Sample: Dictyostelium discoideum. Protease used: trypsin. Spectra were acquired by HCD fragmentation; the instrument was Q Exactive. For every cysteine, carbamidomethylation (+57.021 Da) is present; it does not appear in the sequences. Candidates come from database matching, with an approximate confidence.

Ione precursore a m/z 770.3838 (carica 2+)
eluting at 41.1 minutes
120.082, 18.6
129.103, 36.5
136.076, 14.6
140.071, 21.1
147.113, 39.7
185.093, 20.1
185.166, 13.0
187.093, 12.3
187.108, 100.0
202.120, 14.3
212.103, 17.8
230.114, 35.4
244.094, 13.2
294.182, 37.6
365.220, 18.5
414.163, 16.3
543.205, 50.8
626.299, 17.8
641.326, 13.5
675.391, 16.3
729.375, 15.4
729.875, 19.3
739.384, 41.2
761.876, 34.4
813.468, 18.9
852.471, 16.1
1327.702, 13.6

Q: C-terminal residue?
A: That is lysine (K).

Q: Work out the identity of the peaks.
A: 147.113 is y1; 294.182 is y2; 365.220 is y3; 626.299 is y5; 739.384 is y6; 852.471 is y7; 230.114 is b2; 129.103 is y1-18; 212.103 is b2-18; 414.163 is b4-17; 543.205 is b5-17; 202.120 is a2; 244.094 is internal-NE; 120.082 is F immonium

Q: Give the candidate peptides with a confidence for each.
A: {"QTSNEQILM(+15.99)NAFK": "99%"}

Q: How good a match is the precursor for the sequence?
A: The computed m/z is 770.3772; the error is therefore +8.5 ppm.

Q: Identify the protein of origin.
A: Myosin regulatory light chain (mlcR, P13833), residues 91 to 103.

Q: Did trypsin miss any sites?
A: No, none.

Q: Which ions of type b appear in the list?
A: b2.